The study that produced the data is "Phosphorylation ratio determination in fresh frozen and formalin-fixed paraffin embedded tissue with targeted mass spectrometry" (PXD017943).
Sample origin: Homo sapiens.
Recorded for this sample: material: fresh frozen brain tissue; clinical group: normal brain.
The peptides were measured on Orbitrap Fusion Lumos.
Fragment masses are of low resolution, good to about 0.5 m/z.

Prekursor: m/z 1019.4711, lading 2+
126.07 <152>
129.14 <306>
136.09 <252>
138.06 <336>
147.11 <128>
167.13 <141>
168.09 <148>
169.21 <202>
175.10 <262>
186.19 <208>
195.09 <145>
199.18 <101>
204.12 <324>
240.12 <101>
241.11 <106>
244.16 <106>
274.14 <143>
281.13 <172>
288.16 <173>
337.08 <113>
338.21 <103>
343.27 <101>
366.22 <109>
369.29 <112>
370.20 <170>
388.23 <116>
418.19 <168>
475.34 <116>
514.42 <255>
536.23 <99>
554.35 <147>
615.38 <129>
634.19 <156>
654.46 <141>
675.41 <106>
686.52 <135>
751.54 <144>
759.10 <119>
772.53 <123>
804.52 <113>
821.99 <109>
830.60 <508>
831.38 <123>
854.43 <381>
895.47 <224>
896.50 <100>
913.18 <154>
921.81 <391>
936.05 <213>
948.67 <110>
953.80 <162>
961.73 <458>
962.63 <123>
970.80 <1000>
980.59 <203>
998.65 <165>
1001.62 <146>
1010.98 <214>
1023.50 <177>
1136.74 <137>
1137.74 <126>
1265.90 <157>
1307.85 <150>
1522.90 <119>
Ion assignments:
136.09: immonium Y
167.13: b2-H3PO4
175.10: y1
281.13: b3-H3PO4
418.19: b4-H3PO4
475.34: b5-H3PO4
675.41: b7-H3PO4
751.54: y6
804.52: b8-H3PO4
830.60: y15 2+
895.47: y8
896.50: y8 13C
936.05: y17 2+
970.80: prec-H3PO4 2+
1023.50: y9
1136.74: y10
1522.90: y14
ID: S[+79.9663]PNHGTVELQGSQTALYR
Confidence in the match: confident, 99%
Elemental formula: C83H133N26O32P
Calculated monoisotopic mass: 2036.9317 Da
Explained intensity: 33%
Protein: Plakophilin-4 (PKP4, Q99569)
Species: Homo sapiens
Neutral mass: 2036.928 Da
Residues whose order the peaks leave open: P2-N3, G5-E8, G11-S12, Q13-Y17